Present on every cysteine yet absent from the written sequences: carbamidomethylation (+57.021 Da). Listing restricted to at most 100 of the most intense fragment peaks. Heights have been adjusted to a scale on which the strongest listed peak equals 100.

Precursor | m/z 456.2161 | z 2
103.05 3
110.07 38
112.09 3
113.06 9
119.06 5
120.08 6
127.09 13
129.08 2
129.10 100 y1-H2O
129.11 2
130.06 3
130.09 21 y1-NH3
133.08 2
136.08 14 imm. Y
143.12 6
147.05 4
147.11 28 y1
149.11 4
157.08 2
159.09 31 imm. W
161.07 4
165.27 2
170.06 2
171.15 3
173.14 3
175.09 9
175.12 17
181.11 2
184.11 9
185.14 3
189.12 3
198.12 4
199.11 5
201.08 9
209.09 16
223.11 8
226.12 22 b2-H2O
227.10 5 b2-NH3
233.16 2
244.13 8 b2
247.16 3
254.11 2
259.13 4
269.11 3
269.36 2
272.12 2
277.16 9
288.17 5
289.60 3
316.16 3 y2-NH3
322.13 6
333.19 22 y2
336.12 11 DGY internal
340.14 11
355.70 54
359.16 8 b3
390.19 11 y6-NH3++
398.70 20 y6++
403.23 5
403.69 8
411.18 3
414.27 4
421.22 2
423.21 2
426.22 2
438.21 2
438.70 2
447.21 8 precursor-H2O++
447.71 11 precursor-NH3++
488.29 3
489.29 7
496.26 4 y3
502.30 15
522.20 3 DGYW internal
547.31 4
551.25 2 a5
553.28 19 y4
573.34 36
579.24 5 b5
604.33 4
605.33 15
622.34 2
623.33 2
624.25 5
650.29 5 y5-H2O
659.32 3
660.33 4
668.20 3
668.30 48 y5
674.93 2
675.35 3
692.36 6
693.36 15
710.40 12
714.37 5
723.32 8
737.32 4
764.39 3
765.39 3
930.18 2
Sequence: DKDGYWK
Match confidence: 0.99
PTMs: none
Chemical formula: C42H58N10O13
Calculated mass: 910.4185 Da
Precursor error: -0.9 ppm
Intensity explained: 45%
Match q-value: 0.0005
Measured neutral mass: 910.418 Da
Residues whose order the peaks leave open: none
Likely interfering peptide: AMHAVLDR (2+, m/z 456.74): y1 175.12, b3 340.14, y3 403.23, b4 411.18, y4 502.30, y5 573.34, b6 623.33, y6 710.40

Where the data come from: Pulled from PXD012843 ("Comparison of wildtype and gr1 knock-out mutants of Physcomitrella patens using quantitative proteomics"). The sample originates from Physcomitrium patens. Sample conditions: material: protonema; treatment: high light; time: 1 h; mixed genotypes: wild type background (plastid roGFP2 sensor line) and gr1 knockout. Digestion: trypsin. Note that the data were acquired on Q Exactive with HCD fragmentation.